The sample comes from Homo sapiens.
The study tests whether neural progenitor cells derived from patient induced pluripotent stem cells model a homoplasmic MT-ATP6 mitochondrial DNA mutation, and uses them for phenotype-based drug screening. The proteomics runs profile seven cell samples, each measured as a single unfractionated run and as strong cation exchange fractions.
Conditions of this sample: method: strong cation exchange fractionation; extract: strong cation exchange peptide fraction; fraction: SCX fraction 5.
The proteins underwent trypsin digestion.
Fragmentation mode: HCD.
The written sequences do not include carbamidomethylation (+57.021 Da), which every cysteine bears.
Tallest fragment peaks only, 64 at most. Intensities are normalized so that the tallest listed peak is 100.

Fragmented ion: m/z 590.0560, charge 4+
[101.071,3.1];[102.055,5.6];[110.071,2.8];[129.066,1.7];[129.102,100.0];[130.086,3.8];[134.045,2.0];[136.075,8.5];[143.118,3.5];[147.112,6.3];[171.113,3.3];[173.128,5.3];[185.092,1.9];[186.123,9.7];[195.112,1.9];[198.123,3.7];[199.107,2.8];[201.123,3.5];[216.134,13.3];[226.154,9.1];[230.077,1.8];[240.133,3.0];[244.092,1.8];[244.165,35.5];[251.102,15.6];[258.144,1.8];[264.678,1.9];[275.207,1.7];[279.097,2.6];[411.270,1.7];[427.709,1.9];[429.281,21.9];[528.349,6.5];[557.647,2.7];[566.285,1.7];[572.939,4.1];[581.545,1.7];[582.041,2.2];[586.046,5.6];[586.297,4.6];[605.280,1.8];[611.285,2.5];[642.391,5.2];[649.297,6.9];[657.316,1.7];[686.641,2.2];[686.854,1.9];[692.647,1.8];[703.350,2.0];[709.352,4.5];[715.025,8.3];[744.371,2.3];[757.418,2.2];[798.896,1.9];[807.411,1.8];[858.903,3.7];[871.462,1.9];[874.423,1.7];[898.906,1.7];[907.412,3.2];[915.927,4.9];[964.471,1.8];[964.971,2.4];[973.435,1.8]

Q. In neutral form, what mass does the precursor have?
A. Neutral mass: 2356.195 Da; formula: (m/z − 1.00728) × 4.

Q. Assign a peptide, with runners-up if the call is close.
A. SKSKDQAEEKIQNNDNVGKPK
Confidence: 99%

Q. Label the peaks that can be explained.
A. Q immonium 101.07 | E immonium 102.06 | y1-H2O 129.10 | y1-NH3 130.09 | y1 147.11 | b2-H2O 198.12 | b2-NH3 199.11 | b2 216.13 | y2-H2O 226.15 | y2 244.17 | y5^2+ 264.68 | y4-H2O 411.27 | y4 429.28 | y5 528.35 | b10^2+ 566.29 | y6 642.39 | b6-NH3 657.32 | b12^2+ 686.85 | y7 757.42 | y8 871.46 | b8 874.42 | b17^2+ 964.97